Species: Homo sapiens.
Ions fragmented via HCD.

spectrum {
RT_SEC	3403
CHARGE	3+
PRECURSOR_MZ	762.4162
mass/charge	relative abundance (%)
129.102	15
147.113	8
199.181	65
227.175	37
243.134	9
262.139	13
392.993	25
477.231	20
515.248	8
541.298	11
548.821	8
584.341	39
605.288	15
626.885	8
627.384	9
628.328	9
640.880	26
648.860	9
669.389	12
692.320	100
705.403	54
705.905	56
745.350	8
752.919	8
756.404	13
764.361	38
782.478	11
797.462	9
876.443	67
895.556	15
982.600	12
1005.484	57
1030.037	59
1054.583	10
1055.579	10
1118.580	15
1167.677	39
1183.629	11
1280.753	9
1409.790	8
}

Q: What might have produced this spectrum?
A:
- (+42.01)-KRADRILSGGALELASQNTDK (prob. 90%)

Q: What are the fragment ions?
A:
129.102: y1-H2O
147.113: y1
199.181: internal-IL-CO
227.175: internal-IL
243.134: internal-LE
262.139: y2
477.231: y4
548.821: b10^2
584.341: b11^2
605.288: y5
640.880: b12^2
669.389: b5
692.320: y6
705.403: b13^2
705.905: b13^2 M+1
745.350: y7-H2O
752.919: b14-H2O^2
756.404: parent-H2O^3
782.478: b6
797.462: b15^2
876.443: y8
895.556: b7
982.600: b8
1005.484: y9
1118.580: y10
1167.677: b11
1280.753: b12
1409.790: b13

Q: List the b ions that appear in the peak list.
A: b5, b6, b7, b8, b10, b11, b12, b13 and b15.

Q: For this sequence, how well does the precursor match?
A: Theory gives m/z 762.4118; the error is then +5.8 ppm.